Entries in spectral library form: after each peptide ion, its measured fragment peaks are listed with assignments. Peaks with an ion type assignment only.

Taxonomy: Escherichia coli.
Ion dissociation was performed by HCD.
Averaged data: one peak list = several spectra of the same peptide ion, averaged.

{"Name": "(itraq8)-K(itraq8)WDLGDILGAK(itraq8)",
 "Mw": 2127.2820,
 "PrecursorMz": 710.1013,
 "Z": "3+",
 "m_z": [159.0928,286.1413,305.2116,369.2595,451.3185,462.2999,519.8144,522.3577,576.3577,579.3786,604.8677,662.3820,692.4649,718.9246,737.5144,775.4682,803.9730,805.5485,977.5927,1090.6847,1323.7520],
 "height": [10,4,20,27,31,7,63,9,9,41,7,100,20,18,8,7,5,9,5,6,6],
 "ann": ["imm. W","internal DLG","whole tag","b1^2+","y1","b2^2+","b3^2+","y2","b4^2+","y3","b5^2+","b6^2+","y4","b7^2+","b1","b8^2+","b9^2+","y5","y7","y8","b6"]}
Estimated confidence: 0.99

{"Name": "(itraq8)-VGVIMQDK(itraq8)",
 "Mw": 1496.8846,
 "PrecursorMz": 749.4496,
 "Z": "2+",
 "m_z": [101.0718,305.2104,376.2891,404.2798,451.3176,452.3265,461.3019,548.3398,560.3715,566.3464,673.4547,825.4463,1047.5841,1094.6207],
 "height": [13,66,11,64,100,10,36,21,34,13,22,13,10,15],
 "ann": ["imm. Q","whole tag","a1","b1","y1","y1 isotope","b2","y2-18","b3","y2","b4","y4","b7","y7"]}
Estimated confidence: 0.99

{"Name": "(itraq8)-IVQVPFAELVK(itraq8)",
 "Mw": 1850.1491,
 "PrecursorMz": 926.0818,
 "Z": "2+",
 "m_z": [101.0723,217.1360,228.1368,245.1305,305.2125,316.1694,390.3023,418.2976,445.2126,451.3199,489.3778,517.3673,550.3892,558.2976,617.4338,645.4279,657.3628,663.4763,716.5052,744.4971,863.5524,1107.6808,1206.7474,1433.8827],
 "height": [5,6,6,7,45,9,18,100,15,58,6,42,14,10,8,79,6,9,10,57,5,37,6,10],
 "ann": ["imm. Q","internal PF-28","internal VQ","internal PF","whole tag","internal PFA","a1","b1","internal PFAE","y1","a2","b2","y2","internal PFAEL","a3","b3","internal PFAELV","y3","a4","b4","y5","y7","y8","y10"]}
Estimated confidence: 0.99